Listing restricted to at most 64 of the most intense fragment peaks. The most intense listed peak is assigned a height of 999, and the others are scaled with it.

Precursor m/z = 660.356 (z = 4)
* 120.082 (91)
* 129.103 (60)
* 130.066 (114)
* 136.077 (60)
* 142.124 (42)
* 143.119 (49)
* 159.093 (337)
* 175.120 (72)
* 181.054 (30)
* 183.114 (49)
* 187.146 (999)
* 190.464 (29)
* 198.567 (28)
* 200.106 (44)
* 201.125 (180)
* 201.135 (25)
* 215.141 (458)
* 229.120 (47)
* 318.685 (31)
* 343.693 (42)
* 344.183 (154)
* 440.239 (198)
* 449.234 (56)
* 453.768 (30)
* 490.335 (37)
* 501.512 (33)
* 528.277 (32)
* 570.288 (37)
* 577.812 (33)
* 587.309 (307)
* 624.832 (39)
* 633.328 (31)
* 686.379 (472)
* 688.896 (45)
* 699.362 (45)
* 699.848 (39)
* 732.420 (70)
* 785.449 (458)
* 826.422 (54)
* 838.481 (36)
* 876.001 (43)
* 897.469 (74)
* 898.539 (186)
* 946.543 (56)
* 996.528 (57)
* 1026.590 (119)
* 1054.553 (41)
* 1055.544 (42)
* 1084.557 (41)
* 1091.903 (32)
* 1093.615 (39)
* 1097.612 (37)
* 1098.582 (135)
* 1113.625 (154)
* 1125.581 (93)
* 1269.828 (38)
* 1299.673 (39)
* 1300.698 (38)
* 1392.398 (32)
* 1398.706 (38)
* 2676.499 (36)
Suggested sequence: TLEVGGAGDRLAQAWSQLVVFGHAR
Assignment confidence: fairly high
Runners-up: none found
Mods: none; Formula: C117H184N36O34; Calculated monoisotopic mass: 2637.3776 Da; Intensity explained: 71%; Bond coverage: 11 of 24; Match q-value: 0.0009; Source protein: Protein PTCD3 homolog, mitochondrial-like (LOC113508484, A0A7E5X4M0); Measured neutral mass: 2637.395 Da
Matched peaks:
y1 175.120
y4 440.239
y5 587.309
y6 686.379
y6++ 343.693
y7 785.449
y8 898.539
y9 1026.590
y10 1113.625
y21++ 1098.582
b2 215.141
b3 344.183
y5-NH3 570.288
a2 187.146
int(AQ) 200.106
int(EV-CO) 201.125
int(EV) 229.120
immonium F 120.082
immonium W 159.093

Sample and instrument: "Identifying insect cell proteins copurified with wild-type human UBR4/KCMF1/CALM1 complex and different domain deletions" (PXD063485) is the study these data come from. Taxon: Trichoplusia ni. Recorded for this sample: strain: High Five cells; material: purified recombinant human UBR4/KCMF1/CALM1 complex with copurified insect proteins; extract: HisTrap affinity and size-exclusion purification. Proteolysis: trypsin. Precursors were fragmented using HCD; instrument: Orbitrap Exploris 480.